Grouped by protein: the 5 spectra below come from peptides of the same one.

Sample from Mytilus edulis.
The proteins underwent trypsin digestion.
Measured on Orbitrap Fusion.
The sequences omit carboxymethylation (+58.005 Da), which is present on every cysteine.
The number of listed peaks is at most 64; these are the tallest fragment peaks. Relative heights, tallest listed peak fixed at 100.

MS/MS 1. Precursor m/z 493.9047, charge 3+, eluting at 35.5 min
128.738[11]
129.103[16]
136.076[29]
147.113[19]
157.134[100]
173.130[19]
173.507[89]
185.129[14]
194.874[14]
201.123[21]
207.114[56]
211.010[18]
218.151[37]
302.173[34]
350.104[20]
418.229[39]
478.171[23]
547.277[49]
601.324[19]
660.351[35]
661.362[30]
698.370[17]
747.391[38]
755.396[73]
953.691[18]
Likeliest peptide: ALDSM[Oxidation]QASLEAEAK
Posterior probability: 99%
Close rivals: none
Peak identities: 129.103 y1-H2O+ | 147.113 y1+ | 157.134 a2+ | 185.129 b2+ | 201.123 y2-NH3+ | 218.151 y2+ | 350.104 internal DSM[Oxidation] | 418.229 y4+ | 547.277 y5+ | 660.351 y6+ | 747.391 y7+

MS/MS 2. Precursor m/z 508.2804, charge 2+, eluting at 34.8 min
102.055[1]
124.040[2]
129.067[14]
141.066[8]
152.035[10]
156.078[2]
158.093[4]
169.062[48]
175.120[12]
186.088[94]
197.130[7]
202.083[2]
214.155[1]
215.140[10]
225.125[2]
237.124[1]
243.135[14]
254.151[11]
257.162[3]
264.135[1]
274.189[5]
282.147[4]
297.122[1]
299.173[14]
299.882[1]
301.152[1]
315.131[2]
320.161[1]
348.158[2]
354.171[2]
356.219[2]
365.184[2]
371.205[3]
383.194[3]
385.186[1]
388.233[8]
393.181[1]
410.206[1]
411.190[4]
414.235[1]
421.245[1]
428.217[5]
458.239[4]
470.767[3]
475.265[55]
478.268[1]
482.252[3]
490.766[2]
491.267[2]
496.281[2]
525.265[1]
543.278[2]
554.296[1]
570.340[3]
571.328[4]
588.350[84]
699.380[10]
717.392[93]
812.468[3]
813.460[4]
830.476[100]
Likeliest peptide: GQLEISNVR
Posterior probability: 99%
Close rivals: none
Peak identities: 102.055 immonium E | 158.093 a2+ | 169.062 b2-NH3+ | 175.120 y1+ | 186.088 b2+ | 202.083 internal SN | 215.140 internal LE-CO | 225.125 internal LE-H2O | 243.135 internal LE | 257.162 y2-NH3+ | 274.189 y2+ | 282.147 b3-NH3+ | 299.173 b3+ | 301.152 internal SNV | 356.219 internal LEI | 371.205 y3-NH3+ | 388.233 y3+ | 410.206 b4-H2O+ | 411.190 b4-NH3+ | 414.235 internal ISNV | 428.217 b4+ | 458.239 y4-NH3+ | 470.767 y8-H2O++ | 475.265 y4+ | 570.340 y5-H2O+ | 571.328 y5-NH3+ | 588.350 y5+ | 699.380 y6-H2O+ | 717.392 y6+ | 812.468 y7-H2O+ | 830.476 y7+

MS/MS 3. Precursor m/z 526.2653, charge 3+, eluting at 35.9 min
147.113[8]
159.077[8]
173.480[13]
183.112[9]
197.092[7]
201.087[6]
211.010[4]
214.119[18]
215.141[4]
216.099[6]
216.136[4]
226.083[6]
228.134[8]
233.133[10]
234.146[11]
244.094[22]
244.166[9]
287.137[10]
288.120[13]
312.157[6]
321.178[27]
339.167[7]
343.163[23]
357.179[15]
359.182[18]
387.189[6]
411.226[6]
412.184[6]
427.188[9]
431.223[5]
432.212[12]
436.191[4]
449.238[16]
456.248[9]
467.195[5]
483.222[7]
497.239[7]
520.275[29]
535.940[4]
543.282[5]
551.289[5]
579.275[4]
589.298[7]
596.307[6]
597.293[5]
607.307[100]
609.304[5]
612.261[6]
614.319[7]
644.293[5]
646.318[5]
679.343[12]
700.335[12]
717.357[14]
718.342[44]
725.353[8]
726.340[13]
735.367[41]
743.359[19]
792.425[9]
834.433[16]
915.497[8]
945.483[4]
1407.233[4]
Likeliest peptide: VNELSAEVQSAQSSK
Posterior probability: 99%
Close rivals: none
Peak identities: 147.113 y1+ | 159.077 internal SA | 197.092 b2-NH3+ | 201.087 internal AE | 214.119 b2+ | 216.099 internal QS | 216.136 y2-H2O+ | 226.083 internal NE-H2O | 228.134 internal VQ | 234.146 y2+ | 244.094 internal NE | 287.137 internal QSA | 288.120 internal SAE | 321.178 y3+ | 339.167 internal NEL-H2O | 343.163 b3+ | 357.179 internal NEL | 359.182 y7-H2O++ | 387.189 internal SAEV | 431.223 y4-H2O+ | 432.212 y4-NH3+ | 449.238 y4+ | 456.248 b4+ | 520.275 y5+ | 543.282 b5+ | 589.298 y6-H2O+ | 596.307 b6-H2O+ | 597.293 b6-NH3+ | 607.307 y6+ | 609.304 y12-NH3++ | 614.319 b6+ | 717.357 y7-H2O+ | 718.342 y7-NH3+ | 725.353 b7-H2O+ | 726.340 b7-NH3+ | 735.367 y7+ | 743.359 b7+ | 834.433 y8+

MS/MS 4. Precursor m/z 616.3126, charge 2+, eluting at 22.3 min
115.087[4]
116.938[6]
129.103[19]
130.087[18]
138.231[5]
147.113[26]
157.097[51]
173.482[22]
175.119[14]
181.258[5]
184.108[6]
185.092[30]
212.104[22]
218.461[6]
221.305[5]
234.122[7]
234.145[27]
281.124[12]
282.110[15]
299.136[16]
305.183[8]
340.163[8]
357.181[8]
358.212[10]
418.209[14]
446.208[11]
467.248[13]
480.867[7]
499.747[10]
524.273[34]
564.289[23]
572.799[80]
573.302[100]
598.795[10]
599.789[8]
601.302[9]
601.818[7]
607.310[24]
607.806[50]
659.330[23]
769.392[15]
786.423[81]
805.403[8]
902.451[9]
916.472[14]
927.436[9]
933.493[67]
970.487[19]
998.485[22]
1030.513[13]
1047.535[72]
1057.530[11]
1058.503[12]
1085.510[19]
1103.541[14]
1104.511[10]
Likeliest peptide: SPNFGRPGNASK
Posterior probability: 99%
Close rivals: none
Peak identities: 129.103 y1-H2O+ | 130.087 y1-NH3+ | 147.113 y1+ | 157.097 a2+ | 184.108 internal PN-CO | 185.092 b2+ | 212.104 internal PN | 234.145 y2+ | 281.124 b3-H2O+ | 282.110 b3-NH3+ | 299.136 b3+ | 305.183 y3+ | 340.163 internal PGNA | 418.209 a4+ | 446.208 b4+ | 467.248 y9++ | 499.747 b10++ | 524.273 y10++ | 564.289 y11-NH3++ | 572.799 y11++ | 573.302 y6+ | 607.310 parent-H2O++ | 607.806 parent-NH3++ | 659.330 b6+ | 769.392 y8-NH3+ | 786.423 y8+ | 916.472 y9-NH3+ | 927.436 b9+ | 933.493 y9+ | 970.487 a10+ | 998.485 b10+ | 1030.513 y10-NH3+ | 1047.535 y10+ | 1085.510 b11+

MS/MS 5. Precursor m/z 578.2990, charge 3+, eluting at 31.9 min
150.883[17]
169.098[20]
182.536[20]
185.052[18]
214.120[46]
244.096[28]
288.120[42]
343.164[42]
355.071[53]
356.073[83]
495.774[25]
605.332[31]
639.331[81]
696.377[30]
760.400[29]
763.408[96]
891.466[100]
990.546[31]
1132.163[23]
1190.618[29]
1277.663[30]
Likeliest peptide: VNELSAEVQSAQSSKR
Posterior probability: 99%
Close rivals: none
Peak identities: 214.120 b2+ | 244.096 internal NE | 288.120 internal SAE | 343.164 b3+ | 495.774 y9++ | 605.332 y5+ | 639.331 y12++ | 760.400 y14++ | 763.408 y7+ | 891.466 y8+ | 990.546 y9+ | 1190.618 y11+ | 1277.663 y12+

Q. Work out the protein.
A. MYH6_7 (MEDL_36678, A0A8S3SV11).